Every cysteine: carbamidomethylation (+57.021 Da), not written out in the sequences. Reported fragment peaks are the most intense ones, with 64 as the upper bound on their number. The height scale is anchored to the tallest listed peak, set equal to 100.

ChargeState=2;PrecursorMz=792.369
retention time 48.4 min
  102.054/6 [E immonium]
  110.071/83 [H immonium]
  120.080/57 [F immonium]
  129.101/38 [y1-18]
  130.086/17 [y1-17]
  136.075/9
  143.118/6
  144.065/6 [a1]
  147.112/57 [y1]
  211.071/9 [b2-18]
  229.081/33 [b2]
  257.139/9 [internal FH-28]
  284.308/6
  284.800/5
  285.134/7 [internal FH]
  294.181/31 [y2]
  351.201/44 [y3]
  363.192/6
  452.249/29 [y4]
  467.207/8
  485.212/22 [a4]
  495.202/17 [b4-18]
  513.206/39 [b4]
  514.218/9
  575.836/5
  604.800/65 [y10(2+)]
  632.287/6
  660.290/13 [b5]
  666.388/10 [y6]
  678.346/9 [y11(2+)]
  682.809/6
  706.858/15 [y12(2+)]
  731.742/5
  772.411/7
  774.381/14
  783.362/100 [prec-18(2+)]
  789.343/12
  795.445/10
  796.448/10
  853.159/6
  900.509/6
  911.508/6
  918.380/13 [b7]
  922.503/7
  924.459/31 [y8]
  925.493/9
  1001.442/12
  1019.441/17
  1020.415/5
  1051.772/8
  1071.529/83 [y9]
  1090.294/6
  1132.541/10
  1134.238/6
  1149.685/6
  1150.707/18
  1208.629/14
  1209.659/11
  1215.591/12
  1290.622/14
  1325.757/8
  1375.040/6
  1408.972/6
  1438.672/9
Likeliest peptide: [Acetyl]-EGFHFEETLTGFK
Conf.: confident, 99%
PTMs: acetylation on the N-terminus
Molecular formula: C74H102N16O23
Monoisotopic mass: 1582.7304 Da
Explained intensity: 72%
Bond coverage: 10 of 12
Source protein: Phosphopentomutase (PGM2, Q96G03)
Location: 391-403
Taxon: Homo sapiens
Neutral mass: 1582.723 Da
Residues the ladder does not order: T8-L9

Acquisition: The sample material stems from Homo sapiens. Enzymatic digestion was performed using trypsin. Acquired with HCD fragmentation.